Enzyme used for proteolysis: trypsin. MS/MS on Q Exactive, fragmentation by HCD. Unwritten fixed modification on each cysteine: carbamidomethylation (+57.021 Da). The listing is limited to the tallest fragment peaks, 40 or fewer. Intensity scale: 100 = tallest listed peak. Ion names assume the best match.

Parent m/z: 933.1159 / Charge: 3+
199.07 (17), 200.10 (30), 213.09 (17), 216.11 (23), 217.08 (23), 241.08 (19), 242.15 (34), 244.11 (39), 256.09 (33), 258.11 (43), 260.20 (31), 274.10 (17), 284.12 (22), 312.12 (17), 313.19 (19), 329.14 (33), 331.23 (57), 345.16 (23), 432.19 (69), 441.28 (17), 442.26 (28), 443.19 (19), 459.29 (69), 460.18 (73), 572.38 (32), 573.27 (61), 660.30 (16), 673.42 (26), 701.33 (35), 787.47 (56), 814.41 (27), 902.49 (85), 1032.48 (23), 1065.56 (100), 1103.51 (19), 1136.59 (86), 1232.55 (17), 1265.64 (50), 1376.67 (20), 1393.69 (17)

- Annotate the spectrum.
  - 260.20: y2 +IK
- 331.23: y3 +A
- 459.29: y4 +Q
- 572.38: y5 +I
- 673.42: y6 +T
- 787.47: y7 +N
- 902.49: y8 +D
- 1065.56: y9 +Y
- 1136.59: y10 +A
- 1265.64: y11 +E
- 1393.69: y12 +Q
- 217.08: b2 +DT
- 274.10: b3 +G
- 460.18: b4 +W
- 573.27: b5 +L
- 701.33: b6 +Q
- 814.41: b7 +L
- 1032.48: b8 +W(diox)
- 1103.51: b9 +A
- 1232.55: b10 +E
- 441.28: y4-18
- 442.26: y4-17
- 1376.67: y12-17
- 199.07: b2-18
- 256.09: b3-18
- 432.19: a4
- 200.10: int. AQ
- 216.11: int. GW-28
- 242.15: int. LQ
- 244.11: int. GW
- 258.11: int. QE
- 313.19: int. IQA
- 329.14: int. AQE
- 345.16: int. TGW

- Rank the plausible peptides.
  1. DTGWLQLW(diox)AETAQEAYDNTIQAIK	0.90

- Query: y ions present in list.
  y2, y3, y4, y5, y6, y7, y8, y9, y10, y11 and y12.

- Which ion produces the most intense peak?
  m/z 1065.56 represents y9, namely the last 9 residues (YDNTIQAIK), charge 1+.

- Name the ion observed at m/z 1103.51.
  m/z 1103.51, ion b9, the first 9 residues (DTGWLQLWA), charge 1+.

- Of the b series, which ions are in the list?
  b2, b3, b4, b5, b6, b7, b8, b9 and b10.